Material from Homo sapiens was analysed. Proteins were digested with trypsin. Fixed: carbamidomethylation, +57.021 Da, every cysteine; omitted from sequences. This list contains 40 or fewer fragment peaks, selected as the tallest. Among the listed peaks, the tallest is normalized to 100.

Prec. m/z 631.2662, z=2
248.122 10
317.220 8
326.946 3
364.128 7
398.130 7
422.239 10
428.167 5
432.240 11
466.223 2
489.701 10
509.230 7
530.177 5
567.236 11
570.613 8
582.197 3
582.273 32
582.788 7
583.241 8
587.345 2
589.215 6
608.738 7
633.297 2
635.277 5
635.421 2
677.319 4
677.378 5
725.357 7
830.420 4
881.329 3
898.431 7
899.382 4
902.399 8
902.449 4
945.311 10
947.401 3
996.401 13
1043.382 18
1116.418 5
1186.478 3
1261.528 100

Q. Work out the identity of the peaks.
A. y3 317.220, y4 432.240, y10-H2O(2+) 489.701, b12-H3PO4(2+) 509.230, b5 530.177, y11(2+) 567.236, precursor-H3PO4(2+) 582.273, y9-H2O 881.329, y10-H3PO4 898.431, b10 945.311, y10 996.401, y12-H2O 1186.478, precursor 1261.528

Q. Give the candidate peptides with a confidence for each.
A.
1. GAHPS(+79.97)GGADDVAK [0.99]